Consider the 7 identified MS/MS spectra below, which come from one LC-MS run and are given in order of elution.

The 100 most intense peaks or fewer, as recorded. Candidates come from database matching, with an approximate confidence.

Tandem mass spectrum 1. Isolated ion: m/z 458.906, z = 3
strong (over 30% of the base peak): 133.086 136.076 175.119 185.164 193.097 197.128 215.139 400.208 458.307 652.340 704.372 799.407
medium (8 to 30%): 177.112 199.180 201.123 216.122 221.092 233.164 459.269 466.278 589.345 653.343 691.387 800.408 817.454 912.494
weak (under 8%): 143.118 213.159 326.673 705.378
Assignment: EIGYLFGQ(deam)YKR
How sure: 95%
Assignments: 136.076 is immonium Y; 175.119 is y1; 193.097 is GY-CO internal; 215.139 is a2; 221.092 is GY internal; 326.673 is y5²⁺; 400.208 is y6²⁺; 466.278 is y3; 652.340 is y5; 653.343 is y5+i; 799.407 is y6; 800.408 is y6+i; 912.494 is y7

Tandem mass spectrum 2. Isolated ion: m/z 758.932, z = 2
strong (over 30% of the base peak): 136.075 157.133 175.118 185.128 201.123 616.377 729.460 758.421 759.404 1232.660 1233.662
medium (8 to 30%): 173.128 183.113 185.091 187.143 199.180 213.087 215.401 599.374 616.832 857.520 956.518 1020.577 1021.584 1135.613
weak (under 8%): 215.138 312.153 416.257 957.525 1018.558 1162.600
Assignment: AIVPDYQLSLAIGR picked at isotope +1
How sure: 99%
Assignments: 136.075 is immonium Y; 157.133 is a2; 173.128 is LS-CO internal; 175.118 is y1; 183.113 is LS-H2O internal; 185.091 is PD-CO internal; 185.128 is b2; 201.123 is LS internal; 213.087 is PD internal; 312.153 is VPD internal; 416.257 is y4; 616.377 is y6; 616.832 is y11²⁺; 729.460 is y7; 857.520 is y8; 1020.577 is y9; 1021.584 is y9+i; 1135.613 is y10; 1232.660 is y11; 1233.662 is y11+i

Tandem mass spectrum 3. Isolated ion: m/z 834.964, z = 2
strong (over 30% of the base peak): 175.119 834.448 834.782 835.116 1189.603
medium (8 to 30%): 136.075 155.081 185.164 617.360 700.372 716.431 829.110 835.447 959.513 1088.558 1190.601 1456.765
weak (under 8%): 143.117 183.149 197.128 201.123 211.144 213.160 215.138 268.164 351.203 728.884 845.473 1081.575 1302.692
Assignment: LVGPLTQ(deam)NEVSELIR
How sure: 98%
Assignments: 155.081 is GP internal; 175.119 is y1; 183.149 is PL-CO internal; 185.164 is a2; 197.128 is LT-H2O internal; 211.144 is PL internal; 213.160 is b2; 215.138 is LT internal; 268.164 is GPL internal; 617.360 is y5; 700.372 is y12²⁺; 716.431 is y6; 728.884 is y13²⁺; 845.473 is y7; 959.513 is y8; 1088.558 is y9; 1189.603 is y10; 1190.601 is y10+i; 1302.692 is y11; 1456.765 is y13

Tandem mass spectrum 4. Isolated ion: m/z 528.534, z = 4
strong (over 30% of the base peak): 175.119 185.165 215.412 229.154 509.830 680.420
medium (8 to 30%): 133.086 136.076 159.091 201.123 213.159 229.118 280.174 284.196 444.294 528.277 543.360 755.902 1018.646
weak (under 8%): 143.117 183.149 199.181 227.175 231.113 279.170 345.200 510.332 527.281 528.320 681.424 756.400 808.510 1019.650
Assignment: IVNSWN(deam)DFDPLKHVIVGR picked at isotope +1
How sure: 85%
Assignments: 159.091 is immonium W; 175.119 is y1; 185.165 is a2; 213.159 is b2; 444.294 is y4; 509.830 is y9²⁺; 510.332 is y9²⁺+i; 528.277 is precursor⁴⁺; 543.360 is y5; 680.420 is y6; 681.424 is y6+i; 755.902 is y13²⁺; 756.400 is y13²⁺+i; 808.510 is y7; 1018.646 is y9; 1019.650 is y9+i

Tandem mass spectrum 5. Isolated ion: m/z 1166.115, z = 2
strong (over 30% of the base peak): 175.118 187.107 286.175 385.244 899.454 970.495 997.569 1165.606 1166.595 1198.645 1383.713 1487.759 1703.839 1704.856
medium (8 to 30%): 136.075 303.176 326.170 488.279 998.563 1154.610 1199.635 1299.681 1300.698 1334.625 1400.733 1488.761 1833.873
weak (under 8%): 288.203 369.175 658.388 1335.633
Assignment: SVVVLEDTSTTGGSPLEAVEALR picked at isotope +1
How sure: 99%
Assignments: 175.118 is y1; 187.107 is b2; 286.175 is b3; 288.203 is y2; 385.244 is b4; 488.279 is y4; 658.388 is y6; 997.569 is y9; 1165.606 is precursor²⁺; 1198.645 is y12; 1299.681 is y13; 1383.713 is y14-NH3; 1400.733 is y14; 1487.759 is y15; 1488.761 is y15+i; 1703.839 is y17; 1704.856 is y17+i

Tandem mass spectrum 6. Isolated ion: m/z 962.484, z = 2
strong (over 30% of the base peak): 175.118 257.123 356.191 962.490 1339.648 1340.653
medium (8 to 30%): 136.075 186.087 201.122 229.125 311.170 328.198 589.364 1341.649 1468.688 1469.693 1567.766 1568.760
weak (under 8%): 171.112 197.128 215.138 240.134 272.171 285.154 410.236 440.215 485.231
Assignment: AGGAVVEPDEFFDTITVR picked at isotope +1
How sure: 90%
Assignments: 171.112 is AV internal; 175.118 is y1; 186.087 is b3; 197.128 is TI-H2O internal; 201.122 is TV internal; 215.138 is TI internal; 257.123 is b4; 285.154 is GGAV internal; 328.198 is a5; 356.191 is b5; 589.364 is y5; 1339.648 is y11; 1340.653 is y11+i; 1341.649 is y11+2i; 1468.688 is y12; 1469.693 is y12+i; 1567.766 is y13; 1568.760 is y13+i

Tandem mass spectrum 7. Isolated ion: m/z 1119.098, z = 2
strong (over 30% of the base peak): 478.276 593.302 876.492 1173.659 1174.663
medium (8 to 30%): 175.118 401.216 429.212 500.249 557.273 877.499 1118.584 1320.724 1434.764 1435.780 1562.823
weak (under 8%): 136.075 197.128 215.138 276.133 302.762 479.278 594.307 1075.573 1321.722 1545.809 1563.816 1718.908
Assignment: EIGFAGVQNFPTVGLIDGVFR picked at isotope +1
How sure: 90%
Assignments: 175.118 is y1; 215.138 is a2; 276.133 is GFA internal; 429.212 is b4-H2O; 478.276 is y4; 479.278 is y4+i; 500.249 is b5-H2O; 557.273 is b6-H2O; 593.302 is y5; 594.307 is y5+i; 876.492 is y8; 877.499 is y8+i; 1118.584 is precursor²⁺; 1173.659 is y11; 1174.663 is y11+i; 1320.724 is y12; 1321.722 is y12+i; 1434.764 is y13; 1435.780 is y13+i; 1545.809 is y14-NH3; 1562.823 is y14; 1563.816 is y14+i; 1718.908 is y16

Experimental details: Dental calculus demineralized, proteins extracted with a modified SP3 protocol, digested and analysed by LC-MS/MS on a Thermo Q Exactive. Recorded for this sample: organism: Homo sapiens (ancient); material: dental calculus; extract: demineralized, SP3 protein extraction. The sample was digested using trypsin. Instrument of acquisition: Q Exactive.